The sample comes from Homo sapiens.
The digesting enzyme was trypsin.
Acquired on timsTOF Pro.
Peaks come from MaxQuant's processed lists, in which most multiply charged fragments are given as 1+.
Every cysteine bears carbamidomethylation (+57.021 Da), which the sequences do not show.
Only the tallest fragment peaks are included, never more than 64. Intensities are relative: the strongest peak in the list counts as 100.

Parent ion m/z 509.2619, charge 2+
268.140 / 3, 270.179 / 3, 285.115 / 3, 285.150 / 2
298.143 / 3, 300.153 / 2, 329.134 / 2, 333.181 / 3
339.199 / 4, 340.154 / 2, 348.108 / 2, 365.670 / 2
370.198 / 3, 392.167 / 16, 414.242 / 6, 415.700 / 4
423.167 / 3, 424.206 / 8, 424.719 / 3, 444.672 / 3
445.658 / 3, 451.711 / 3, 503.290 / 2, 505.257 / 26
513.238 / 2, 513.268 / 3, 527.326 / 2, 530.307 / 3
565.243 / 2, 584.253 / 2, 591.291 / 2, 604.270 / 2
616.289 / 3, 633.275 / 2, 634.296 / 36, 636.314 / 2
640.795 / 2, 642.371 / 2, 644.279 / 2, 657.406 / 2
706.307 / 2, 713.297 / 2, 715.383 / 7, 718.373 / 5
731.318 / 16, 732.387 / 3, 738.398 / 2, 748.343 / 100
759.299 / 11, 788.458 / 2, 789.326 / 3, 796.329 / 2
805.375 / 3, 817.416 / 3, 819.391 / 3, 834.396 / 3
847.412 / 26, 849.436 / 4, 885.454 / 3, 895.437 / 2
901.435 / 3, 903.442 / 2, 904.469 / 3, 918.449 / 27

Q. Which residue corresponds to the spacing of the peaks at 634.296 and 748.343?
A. The difference is 114.047, which corresponds to asparagine (N), residue mass 114.043.

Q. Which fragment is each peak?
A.
505.257,y4
634.296,y5 +E
748.343,y6 +N
847.412,y7 +V
424.206,y7++
918.449,y8 +A
270.179,b3 +VAV
513.268,b5 +NE
616.289,y5-H2O
731.318,y6-NH3
365.670,y6-H2O++
415.700,y7-NH3++

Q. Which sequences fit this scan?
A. VAVNELCGR (firm)

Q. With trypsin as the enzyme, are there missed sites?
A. No missed cleavages.